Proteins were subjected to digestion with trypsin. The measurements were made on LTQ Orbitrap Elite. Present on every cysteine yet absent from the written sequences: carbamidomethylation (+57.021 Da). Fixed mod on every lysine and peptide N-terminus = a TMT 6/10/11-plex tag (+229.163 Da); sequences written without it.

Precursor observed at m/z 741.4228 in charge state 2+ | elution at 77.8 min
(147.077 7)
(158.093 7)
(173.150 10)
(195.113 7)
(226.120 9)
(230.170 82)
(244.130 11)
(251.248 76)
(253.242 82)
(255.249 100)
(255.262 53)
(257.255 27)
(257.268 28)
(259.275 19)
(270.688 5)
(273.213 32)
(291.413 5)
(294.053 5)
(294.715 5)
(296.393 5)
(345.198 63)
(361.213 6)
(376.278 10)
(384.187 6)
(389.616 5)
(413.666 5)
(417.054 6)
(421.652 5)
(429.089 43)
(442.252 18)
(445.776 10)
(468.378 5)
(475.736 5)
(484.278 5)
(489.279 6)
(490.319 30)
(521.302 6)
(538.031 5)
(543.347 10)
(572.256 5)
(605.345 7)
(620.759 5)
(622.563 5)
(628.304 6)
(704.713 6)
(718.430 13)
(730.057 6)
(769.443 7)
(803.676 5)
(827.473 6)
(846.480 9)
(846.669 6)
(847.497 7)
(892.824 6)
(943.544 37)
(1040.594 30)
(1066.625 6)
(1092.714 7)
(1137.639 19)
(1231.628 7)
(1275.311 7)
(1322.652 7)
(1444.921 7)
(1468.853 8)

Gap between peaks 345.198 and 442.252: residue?
The match is proline (P): gap 97.054, residue mass 97.053.

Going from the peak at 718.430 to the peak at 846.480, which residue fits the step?
The separation is 128.050, consistent with glutamine (Q) at residue mass 128.059.

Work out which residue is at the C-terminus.
It is lysine (K).

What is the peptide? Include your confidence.
DPPPQLDNK, probability 99%

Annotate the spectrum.
230.17	tag ion
345.20	b1
943.54	y6
1040.59	y7
490.32	y2
1137.64	y8
442.25	b2
718.43	y4
376.28	y1
846.48	y5
605.35	y3

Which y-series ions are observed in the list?
y1, y2, y3, y4, y5, y6, y7 and y8.

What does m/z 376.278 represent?
The annotation at m/z 376.278 is y1, which stands for the last residue (K), charge 1+.